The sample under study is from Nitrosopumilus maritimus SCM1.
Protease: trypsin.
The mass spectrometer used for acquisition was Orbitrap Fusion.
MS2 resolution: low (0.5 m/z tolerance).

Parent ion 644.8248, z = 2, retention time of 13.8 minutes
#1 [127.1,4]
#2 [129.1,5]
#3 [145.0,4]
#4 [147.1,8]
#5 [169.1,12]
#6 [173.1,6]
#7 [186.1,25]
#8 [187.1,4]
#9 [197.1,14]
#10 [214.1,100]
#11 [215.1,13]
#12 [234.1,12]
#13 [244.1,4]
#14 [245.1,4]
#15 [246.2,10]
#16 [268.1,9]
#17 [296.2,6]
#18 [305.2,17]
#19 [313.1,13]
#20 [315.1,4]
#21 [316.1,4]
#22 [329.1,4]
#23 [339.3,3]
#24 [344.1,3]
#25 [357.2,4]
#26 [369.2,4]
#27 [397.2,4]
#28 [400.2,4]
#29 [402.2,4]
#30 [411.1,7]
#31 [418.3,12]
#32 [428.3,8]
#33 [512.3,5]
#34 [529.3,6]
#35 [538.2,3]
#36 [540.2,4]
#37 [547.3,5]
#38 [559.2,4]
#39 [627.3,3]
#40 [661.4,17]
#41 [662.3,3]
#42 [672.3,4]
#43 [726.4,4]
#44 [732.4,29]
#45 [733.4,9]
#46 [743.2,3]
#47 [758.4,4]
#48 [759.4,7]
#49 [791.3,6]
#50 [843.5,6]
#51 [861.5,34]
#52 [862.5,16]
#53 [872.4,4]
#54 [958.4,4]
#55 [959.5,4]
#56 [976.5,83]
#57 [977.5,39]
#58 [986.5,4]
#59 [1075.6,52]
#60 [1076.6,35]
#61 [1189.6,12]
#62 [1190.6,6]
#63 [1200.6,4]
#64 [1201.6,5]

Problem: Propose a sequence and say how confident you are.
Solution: VNVDEANELASK, probability 0.99

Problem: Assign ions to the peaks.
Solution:
ion	m/z
y1	147.1
y2	234.1
y3	305.2
y4	418.3
y5	547.3
y6	661.4
y7	732.4
y8	861.5
y9	976.5
y10	1075.6
y11	1189.6
b2	214.1
b3	313.1
b4	428.3
y1-H2O	129.1
y9-H2O	958.4
y9-NH3	959.5
b2-NH3	197.1
b3-NH3	296.2
b4-NH3	411.1
b5-NH3	540.2
a2	186.1
y6 iso1	662.3
y7 iso1	733.4
y8 iso1	862.5
y9 iso1	977.5
y10 iso1	1076.6
y11 iso1	1190.6

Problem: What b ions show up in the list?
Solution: b2, b3 and b4.

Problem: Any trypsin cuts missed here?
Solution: No missed sites.

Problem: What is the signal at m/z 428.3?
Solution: Ion b4 is the peak at m/z 428.3: the first 4 residues (VNVD), charge 1+.

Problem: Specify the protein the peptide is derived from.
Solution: Thioredoxin (Nmar_0210, A9A2X8), residues 58 to 69.